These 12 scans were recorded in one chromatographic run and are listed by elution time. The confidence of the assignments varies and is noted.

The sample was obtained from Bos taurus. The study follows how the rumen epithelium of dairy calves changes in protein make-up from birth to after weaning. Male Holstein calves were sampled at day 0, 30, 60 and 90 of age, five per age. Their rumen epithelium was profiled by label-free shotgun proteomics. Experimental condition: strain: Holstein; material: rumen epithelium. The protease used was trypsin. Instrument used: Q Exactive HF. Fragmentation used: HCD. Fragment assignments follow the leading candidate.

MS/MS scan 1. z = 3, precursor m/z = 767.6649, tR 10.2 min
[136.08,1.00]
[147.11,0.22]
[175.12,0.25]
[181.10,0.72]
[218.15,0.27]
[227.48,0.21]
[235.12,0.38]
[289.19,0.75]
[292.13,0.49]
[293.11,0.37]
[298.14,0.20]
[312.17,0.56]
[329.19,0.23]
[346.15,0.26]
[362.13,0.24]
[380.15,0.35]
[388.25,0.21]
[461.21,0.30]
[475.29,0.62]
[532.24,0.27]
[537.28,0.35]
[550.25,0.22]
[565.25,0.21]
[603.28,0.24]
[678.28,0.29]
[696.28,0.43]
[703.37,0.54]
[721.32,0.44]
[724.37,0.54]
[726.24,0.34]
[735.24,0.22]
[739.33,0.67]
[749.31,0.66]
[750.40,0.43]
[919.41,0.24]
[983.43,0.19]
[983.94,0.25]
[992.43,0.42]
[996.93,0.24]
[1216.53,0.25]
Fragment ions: 175.12 [y1]; 992.43 [y9]; 565.25 [y10++]; 1216.53 [y11]; 293.11 [b2]; 136.08 [immonium Y]
Candidate: YQ[Deamidated]ESQYRQSHGTQEGC[Carbamidomethyl]ANR with an M+1 precursor
Posterior probability: 25%
Close rivals: YQESQYRQ[Deamidated]SHGTQEGC[Carbamidomethyl]ANR with an M+1 precursor (confidence 20%); YQESQ[Deamidated]YRQSHGTQEGC[Carbamidomethyl]ANR with an M+1 precursor (confidence 15%); YQESQYRQSHGTQEGC[Carbamidomethyl]ANR with an M+2 precursor (confidence 15%); something unlisted (confidence 25%)

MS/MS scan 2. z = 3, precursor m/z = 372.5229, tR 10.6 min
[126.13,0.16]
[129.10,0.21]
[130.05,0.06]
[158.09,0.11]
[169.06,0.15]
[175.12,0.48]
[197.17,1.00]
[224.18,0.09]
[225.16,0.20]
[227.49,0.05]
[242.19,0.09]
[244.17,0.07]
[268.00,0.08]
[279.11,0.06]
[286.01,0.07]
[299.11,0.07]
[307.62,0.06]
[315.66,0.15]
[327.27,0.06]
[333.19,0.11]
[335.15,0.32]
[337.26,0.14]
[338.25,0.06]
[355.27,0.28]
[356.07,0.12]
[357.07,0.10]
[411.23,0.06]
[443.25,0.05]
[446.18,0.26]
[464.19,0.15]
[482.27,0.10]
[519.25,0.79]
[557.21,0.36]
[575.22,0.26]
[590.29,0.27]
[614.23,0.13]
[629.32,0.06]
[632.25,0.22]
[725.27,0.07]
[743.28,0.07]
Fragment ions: 175.12 [y1]; 335.15 [y2]; 464.19 [y3]; 575.22 [y4]; 632.25 [y5]; 355.27 [b3]; 158.09 [y1-NH3]; 446.18 [y3-H2O]; 557.21 [y4-H2O]; 279.11 [y4-H2O++]; 614.23 [y5-H2O]; 307.62 [y5-H2O++]; 743.28 [y6-H2O]; 224.18 [b2-H2O]; 225.16 [b2-NH3]; 337.26 [b3-H2O]; 327.27 [a3]; 169.06 [int. GE[Dehydrated]]
Candidate: KLLEGE[Dehydrated]EC[Carbamidomethyl]R
Posterior probability: 85%
Close rivals: KLLEGEE[Dehydrated]C[Carbamidomethyl]R (confidence 5%)

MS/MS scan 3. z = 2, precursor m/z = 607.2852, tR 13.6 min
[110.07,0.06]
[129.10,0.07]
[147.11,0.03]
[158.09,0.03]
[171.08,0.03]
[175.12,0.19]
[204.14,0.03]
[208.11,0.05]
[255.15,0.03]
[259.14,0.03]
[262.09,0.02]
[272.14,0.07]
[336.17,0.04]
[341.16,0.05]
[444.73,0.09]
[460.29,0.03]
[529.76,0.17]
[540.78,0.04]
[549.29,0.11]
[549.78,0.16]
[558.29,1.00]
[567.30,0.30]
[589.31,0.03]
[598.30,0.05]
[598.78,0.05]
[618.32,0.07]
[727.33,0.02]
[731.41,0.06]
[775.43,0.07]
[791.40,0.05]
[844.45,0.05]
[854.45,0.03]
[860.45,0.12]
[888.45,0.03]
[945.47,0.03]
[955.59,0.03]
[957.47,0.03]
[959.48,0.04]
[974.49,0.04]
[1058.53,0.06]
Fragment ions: 175.12 [y1]; 460.29 [y4]; 775.43 [y7]; 272.14 [b2]; 158.09 [y1-NH3]; 259.14 [y2-NH3]; 844.45 [y8-H3PO4]; 959.48 [y9-H3PO4]; 341.16 [b3-H3PO4]; 727.33 [b7-H3PO4]; 558.29 [parent-H3PO4++]
Candidate: RDS[Phospho]SEVALTR
Posterior probability: 98%
Protein match: Ladinin 1 (LAD1, A0A3S5ZP82); Position in protein: 322-331

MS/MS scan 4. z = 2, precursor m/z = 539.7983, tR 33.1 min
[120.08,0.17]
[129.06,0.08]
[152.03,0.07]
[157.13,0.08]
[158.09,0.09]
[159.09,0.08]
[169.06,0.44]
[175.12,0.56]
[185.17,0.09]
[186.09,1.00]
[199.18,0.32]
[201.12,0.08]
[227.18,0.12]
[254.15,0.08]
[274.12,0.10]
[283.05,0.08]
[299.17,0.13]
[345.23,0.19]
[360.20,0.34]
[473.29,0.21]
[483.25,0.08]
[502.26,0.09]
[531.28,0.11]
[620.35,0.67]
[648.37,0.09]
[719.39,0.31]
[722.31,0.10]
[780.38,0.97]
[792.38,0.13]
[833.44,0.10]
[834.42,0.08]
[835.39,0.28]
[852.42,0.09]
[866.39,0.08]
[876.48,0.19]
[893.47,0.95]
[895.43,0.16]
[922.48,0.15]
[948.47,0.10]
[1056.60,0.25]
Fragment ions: 175.12 [y1]; 360.20 [y3]; 852.42 [y7]; 483.25 [y8++]; 227.18 [b2]; 719.39 [b6]; 833.44 [b7]; 158.09 [y1-NH3]; 722.31 [y6-NH3]; 835.39 [y7-NH3]; 948.47 [y8-NH3]; 199.18 [a2]; 531.28 [parent-NH3++]
Candidate: IILEIDNAR with a sodium ion in place of a proton (+21.982 Da); the site is not settled
Posterior probability: 90%
Protein match: IF rod domain-containing protein (KRT13, A0A3Q1LJB2); Position in protein: 172-180

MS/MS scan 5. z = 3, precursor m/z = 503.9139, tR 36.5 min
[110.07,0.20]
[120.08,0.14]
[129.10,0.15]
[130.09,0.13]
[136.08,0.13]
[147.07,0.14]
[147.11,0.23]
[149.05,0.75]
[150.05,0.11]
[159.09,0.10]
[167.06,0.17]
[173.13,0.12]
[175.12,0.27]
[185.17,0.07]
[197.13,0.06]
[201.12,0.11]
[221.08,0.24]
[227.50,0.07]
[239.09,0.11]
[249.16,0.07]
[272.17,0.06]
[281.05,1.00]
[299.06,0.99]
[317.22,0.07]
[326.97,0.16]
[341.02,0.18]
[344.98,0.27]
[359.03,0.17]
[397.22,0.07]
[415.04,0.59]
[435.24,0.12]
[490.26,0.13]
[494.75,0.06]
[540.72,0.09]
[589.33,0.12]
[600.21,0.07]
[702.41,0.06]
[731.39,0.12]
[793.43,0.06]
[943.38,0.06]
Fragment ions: 147.11 [y1]; 317.22 [y3]; 793.43 [y7]; 490.26 [y8++]; 201.12 [b2]; 943.38 [b8]; 540.72 [b9++]; 129.10 [y1-H2O]; 130.09 [y1-NH3]; 173.13 [a2]; 110.07 [immonium H]; 159.09 [immonium W]
Candidate: SLTNDWED[Dehydrated]HLAVK
Posterior probability: 30%
Close rivals: SLTNDWE[Dehydrated]DHLAVK (confidence 30%); SLT[Dehydrated]NDWEDHLAVK (confidence 5%); SLTND[Dehydrated]WEDHLAVK (confidence 5%); something unlisted (confidence 30%)

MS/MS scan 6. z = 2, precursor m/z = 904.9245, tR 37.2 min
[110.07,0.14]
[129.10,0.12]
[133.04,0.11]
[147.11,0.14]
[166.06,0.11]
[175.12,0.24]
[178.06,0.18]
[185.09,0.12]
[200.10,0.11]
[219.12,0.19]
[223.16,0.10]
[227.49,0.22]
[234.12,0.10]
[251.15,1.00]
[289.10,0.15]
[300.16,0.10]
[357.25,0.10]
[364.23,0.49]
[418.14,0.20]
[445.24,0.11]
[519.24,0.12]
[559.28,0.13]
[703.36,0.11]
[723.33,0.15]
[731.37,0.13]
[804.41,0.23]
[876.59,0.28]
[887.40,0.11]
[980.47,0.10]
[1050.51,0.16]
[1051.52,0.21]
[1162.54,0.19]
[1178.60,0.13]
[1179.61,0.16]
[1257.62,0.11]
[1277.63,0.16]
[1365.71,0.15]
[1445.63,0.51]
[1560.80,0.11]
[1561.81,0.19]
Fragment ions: 147.11 [y1]; 519.24 [y4]; 703.36 [y6]; 804.41 [y7]; 289.10 [b2]; 418.14 [b3]; 129.10 [y1-H2O]; 133.04 [a1]
Candidate: C[Carbamidomethyl]QELDMQVTALQDEK with an M+1 precursor
Posterior probability: 80%
Close rivals: something unlisted (confidence 20%)

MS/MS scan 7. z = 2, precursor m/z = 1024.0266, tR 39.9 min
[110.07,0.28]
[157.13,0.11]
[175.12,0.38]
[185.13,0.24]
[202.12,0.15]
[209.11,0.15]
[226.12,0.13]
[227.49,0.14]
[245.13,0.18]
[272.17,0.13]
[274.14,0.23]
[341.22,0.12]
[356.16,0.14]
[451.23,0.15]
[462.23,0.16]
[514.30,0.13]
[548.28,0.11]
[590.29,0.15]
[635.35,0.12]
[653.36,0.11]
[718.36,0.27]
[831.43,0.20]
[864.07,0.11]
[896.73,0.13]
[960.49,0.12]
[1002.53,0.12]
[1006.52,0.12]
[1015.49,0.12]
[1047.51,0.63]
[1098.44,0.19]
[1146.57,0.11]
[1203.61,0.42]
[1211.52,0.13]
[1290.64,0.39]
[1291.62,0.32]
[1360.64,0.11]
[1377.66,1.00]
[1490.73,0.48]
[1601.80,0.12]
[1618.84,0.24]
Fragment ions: 175.12 [y1]; 462.23 [y4]; 590.29 [y5]; 718.36 [y6]; 831.43 [y7]; 960.49 [y8]; 1047.51 [y9]; 1146.57 [y10]; 1203.61 [y11]; 1290.64 [y12]; 1377.66 [y13]; 1490.73 [y14]; 185.13 [b2]; 451.23 [b9++]; 1360.64 [y13-NH3]; 1601.80 [y15-NH3]; 653.36 [b6-NH3]; 157.13 [a2]; 245.13 [int. SR[Deamidated]]
Candidate: ALSR[Deamidated]QLSSGVSEIQQTADR
Posterior probability: 90%
Protein match: Heat shock protein beta-1 (HSPB1, Q3T149); Position in protein: 72-90

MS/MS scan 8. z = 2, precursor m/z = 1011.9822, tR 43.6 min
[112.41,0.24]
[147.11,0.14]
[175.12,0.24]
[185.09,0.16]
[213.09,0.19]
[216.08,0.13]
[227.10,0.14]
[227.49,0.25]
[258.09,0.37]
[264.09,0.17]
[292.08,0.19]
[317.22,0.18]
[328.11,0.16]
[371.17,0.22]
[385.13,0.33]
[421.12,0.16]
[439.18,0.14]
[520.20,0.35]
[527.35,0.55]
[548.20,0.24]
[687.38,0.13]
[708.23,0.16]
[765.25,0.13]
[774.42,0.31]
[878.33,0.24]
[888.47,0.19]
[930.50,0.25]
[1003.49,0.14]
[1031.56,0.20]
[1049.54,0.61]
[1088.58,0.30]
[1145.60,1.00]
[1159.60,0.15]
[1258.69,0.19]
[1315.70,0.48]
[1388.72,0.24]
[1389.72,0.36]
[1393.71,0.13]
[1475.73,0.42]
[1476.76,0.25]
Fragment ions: 147.11 [y1]; 1088.58 [y9]; 1159.60 [y10]; 1393.71 [y12]; 258.09 [b2]; 371.17 [b3]; 1003.49 [parent-NH3++]
Candidate: PC[Carbamidomethyl]IMQAYAEYHQSILAK
Posterior probability: 70%
Close rivals: something unlisted (confidence 30%)

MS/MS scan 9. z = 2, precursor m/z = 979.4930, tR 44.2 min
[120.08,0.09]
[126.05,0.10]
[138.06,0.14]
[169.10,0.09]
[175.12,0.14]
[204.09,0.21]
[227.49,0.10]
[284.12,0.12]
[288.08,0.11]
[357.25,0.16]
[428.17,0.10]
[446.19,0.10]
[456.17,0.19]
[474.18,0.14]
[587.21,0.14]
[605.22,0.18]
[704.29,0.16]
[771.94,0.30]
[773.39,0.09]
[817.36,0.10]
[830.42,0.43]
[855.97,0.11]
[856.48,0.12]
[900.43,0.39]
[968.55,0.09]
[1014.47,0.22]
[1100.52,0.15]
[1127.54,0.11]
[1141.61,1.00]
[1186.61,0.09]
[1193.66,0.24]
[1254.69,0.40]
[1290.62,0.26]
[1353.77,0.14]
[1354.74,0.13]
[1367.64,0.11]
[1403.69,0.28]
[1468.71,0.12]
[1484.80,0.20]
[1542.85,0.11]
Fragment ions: 830.42 [y7]; 1141.61 [y10]; 1254.69 [y11]; 1353.77 [y12]; 1484.80 [y13]; 288.08 [b3]; 474.18 [b5]; 605.22 [b6]; 704.29 [b7]; 456.17 [b5-H2O]; 587.21 [b6-H2O]; 446.19 [a5]
Candidate: N[Deamidated]GDSVMVLPTIPEEEAKK
Posterior probability: 90%
Protein match: Peroxiredoxin-6 (PRDX6, O77834); Position in protein: 183-200

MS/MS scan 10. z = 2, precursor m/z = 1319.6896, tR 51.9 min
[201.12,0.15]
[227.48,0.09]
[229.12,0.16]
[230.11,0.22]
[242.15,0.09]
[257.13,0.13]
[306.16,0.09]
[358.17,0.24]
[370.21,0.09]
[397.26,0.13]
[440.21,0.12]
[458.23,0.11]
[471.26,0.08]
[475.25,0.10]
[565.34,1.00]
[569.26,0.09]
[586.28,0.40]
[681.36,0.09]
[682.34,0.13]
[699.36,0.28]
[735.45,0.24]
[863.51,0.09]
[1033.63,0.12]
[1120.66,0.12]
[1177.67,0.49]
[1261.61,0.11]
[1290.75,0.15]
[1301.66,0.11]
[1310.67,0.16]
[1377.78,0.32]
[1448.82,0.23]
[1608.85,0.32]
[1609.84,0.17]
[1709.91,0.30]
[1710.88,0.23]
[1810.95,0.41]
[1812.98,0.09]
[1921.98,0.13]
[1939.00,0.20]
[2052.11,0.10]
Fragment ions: 397.26 [y3]; 565.34 [y5]; 735.45 [y7]; 863.51 [y8]; 1120.66 [y11]; 1177.67 [y12]; 1290.75 [y13]; 1377.78 [y14]; 1448.82 [y15]; 1608.85 [y16]; 1709.91 [y17]; 1810.95 [y18]; 1939.00 [y19]; 2052.11 [y20]; 229.12 [b2]; 458.23 [b4]; 586.28 [b5]; 699.36 [b6]; 1921.98 [y19-NH3]; 440.21 [b4-H2O]; 569.26 [b5-NH3]; 681.36 [b6-H2O]; 682.34 [b6-NH3]; 201.12 [a2]; 1310.67 [parent-NH3++]; 230.11 [int. TQ]; 242.15 [int. QL]; 257.13 [int. QQ]; 306.16 [int. PAH]; 358.17 [int. TQQ]; 370.21 [int. QQL]
Candidate: DITQQLQTTC[Carbamidomethyl]ASLGSGLQGLPAHIK with an M+1 precursor
Posterior probability: 99%
Protein match: Perilipin (PLIN3, Q3SX32); Position in protein: 336-360

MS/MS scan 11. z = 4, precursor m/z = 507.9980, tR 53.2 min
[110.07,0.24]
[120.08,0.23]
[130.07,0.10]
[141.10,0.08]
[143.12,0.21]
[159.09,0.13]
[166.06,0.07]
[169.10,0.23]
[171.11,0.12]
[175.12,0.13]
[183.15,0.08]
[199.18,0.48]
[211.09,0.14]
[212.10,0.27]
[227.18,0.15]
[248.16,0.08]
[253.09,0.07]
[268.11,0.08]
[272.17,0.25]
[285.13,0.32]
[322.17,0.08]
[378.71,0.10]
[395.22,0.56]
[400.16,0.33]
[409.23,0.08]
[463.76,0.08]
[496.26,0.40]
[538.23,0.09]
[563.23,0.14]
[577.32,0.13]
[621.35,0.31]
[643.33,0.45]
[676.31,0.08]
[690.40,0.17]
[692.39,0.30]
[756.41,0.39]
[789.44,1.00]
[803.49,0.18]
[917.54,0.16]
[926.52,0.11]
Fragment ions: 175.12 [y1]; 272.17 [y2]; 409.23 [y3]; 496.26 [y4]; 643.33 [y5]; 322.17 [y5++]; 756.41 [y6]; 378.71 [y6++]; 926.52 [y8]; 463.76 [y8++]; 285.13 [b2]; 400.16 [b3]; 563.23 [b4]; 676.31 [b5]; 143.12 [int. LG-CO]; 171.11 [int. LG]; 199.18 [int. IL-CO]; 227.18 [int. IL]; 253.09 [int. HD]; 110.07 [immonium H]; 120.08 [immonium F]; 159.09 [immonium W]
Candidate: FHDYLGD[Dehydrated]SWGILFSHPR
Posterior probability: 50%
Close rivals: FHDYLGDS[Dehydrated]WGILFSHPR (confidence 35%); something unlisted (confidence 15%)
Protein match: Peroxiredoxin-6 (PRDX6, O77834); Position in protein: 25-41

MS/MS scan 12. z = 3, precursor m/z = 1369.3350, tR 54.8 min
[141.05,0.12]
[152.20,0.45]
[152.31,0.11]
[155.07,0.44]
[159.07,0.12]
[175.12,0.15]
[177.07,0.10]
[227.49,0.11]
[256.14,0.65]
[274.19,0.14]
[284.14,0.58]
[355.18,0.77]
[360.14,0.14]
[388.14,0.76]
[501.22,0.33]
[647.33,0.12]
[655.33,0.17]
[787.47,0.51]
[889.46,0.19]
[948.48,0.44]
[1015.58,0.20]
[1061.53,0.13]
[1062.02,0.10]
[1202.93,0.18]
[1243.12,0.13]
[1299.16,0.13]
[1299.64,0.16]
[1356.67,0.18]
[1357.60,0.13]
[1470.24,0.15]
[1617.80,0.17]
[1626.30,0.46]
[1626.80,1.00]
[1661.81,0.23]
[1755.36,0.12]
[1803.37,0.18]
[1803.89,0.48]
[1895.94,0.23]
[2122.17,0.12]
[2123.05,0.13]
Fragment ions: 647.33 [y5]; 889.46 [y7]; 1895.94 [y16]; 948.48 [y16++]; 1061.53 [y18++]; 1356.67 [y24++]; 1626.30 [y29++]; 1661.81 [y30++]; 1803.37 [y32++]; 388.14 [b3]; 501.22 [b4]; 1617.80 [y29-NH3++]; 360.14 [a3]; 355.18 [int. PWA]; 655.33 [int. PTDLLD]; 1626.80 [y29++ M+1]
Candidate: C[Pyro-carbamidomethyl]MLLPWAPTDLLDLSSSTPEPPAEHYQAILEENKEK
Posterior probability: 40%
Close rivals: something unlisted (confidence 60%)